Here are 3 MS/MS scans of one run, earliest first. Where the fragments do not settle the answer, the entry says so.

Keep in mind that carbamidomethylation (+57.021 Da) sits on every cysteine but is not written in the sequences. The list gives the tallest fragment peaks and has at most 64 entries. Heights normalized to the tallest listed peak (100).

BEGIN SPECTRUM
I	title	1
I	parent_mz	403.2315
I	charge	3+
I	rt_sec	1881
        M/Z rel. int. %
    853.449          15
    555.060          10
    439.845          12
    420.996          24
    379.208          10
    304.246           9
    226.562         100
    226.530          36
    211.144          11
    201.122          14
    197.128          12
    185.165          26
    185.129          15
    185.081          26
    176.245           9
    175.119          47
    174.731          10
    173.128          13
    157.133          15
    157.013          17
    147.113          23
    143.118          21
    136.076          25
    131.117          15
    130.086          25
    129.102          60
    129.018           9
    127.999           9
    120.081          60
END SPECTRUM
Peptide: no reliable match

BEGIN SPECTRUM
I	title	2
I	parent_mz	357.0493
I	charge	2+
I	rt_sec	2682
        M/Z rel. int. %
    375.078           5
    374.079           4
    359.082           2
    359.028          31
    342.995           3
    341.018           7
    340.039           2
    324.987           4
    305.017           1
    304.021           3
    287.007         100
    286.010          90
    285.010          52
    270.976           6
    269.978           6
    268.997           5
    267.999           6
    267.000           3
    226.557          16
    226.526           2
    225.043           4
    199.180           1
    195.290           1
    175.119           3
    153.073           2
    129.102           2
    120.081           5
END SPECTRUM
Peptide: no peptide assigned

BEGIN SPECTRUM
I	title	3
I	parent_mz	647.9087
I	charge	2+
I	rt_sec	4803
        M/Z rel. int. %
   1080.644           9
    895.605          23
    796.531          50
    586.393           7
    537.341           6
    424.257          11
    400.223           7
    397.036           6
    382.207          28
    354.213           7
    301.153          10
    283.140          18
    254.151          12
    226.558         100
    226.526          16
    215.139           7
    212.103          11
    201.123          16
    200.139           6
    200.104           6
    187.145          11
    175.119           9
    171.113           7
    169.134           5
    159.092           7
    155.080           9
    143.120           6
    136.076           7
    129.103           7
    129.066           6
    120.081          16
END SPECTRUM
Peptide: AGATVVPLNVLLK [0.98]
Fragment matches:
| m/z | ion |
|---|---|
| 796.531 | y7 |
| 382.207 | b5-H2O |
| 895.605 | y8 |
| 283.140 | b4-H2O |
| 424.257 | internal VPLN |
| 301.153 | b4 |
| 586.393 | y5 |
| 129.103 | y1-H2O |
| 400.223 | b5 |
| 537.341 | internal PLNVL |
| 200.104 | b3 |
| 129.066 | b2 |

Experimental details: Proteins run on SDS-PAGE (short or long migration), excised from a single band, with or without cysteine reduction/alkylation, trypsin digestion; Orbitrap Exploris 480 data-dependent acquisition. The sample: material: tomb wall material. The protein sample was treated with trypsin for digestion. The mass spectrometer used was Orbitrap Exploris 480, with HCD as the fragmentation method.